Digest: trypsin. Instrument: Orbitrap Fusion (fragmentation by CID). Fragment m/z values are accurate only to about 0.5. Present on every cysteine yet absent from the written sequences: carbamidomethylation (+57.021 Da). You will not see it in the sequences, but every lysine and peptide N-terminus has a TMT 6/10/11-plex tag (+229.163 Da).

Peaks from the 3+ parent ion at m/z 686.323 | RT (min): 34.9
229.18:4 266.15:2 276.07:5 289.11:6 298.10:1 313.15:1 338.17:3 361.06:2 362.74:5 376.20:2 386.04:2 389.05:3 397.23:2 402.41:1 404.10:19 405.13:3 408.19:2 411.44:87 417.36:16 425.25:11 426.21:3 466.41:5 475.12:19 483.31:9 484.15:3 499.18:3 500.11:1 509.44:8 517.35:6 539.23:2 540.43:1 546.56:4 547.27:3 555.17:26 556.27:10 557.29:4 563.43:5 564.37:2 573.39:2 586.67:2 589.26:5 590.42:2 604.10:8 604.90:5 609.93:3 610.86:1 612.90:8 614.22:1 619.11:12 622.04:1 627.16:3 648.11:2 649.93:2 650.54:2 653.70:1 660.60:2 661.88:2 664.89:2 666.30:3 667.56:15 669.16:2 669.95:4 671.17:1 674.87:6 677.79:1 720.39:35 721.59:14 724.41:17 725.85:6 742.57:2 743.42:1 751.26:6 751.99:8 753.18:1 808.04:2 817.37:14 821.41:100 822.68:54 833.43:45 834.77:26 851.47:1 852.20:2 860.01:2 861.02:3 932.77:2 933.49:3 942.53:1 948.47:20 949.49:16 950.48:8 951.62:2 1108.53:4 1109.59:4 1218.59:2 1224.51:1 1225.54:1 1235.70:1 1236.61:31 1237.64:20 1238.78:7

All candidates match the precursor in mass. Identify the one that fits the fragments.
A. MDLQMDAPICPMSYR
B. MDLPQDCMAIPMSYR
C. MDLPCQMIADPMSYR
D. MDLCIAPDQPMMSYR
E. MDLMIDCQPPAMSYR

MDLMIDCQPPAMSYR, option E.

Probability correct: 99%
Fragment assignments: 338.17 = y2 | 362.74 = y6^2+ | 411.44 = y7^2+ | 417.36 = b5^2+ | 425.25 = y3 | 426.21 = y3 iso1 | 475.12 = y8^2+ | 555.17 = y9^2+ or b7^2+ | 556.27 = y4 | 557.29 = y4 iso1 | 589.26 = b3 | 590.42 = b3 iso1 | 612.90 = y10^2+ | 619.11 = b8^2+ | 667.56 = b9^2+ | 720.39 = b4 | 724.41 = y6 | 817.37 = b12^2+ | 821.41 = y7 | 833.43 = b5 | 948.47 = b6 | 1108.53 = b7 | 1109.59 = y9 | 1218.59 = b8-H2O | 1224.51 = y10 | 1225.54 = y10 iso1 | 1236.61 = b8 | 1237.64 = b8 iso1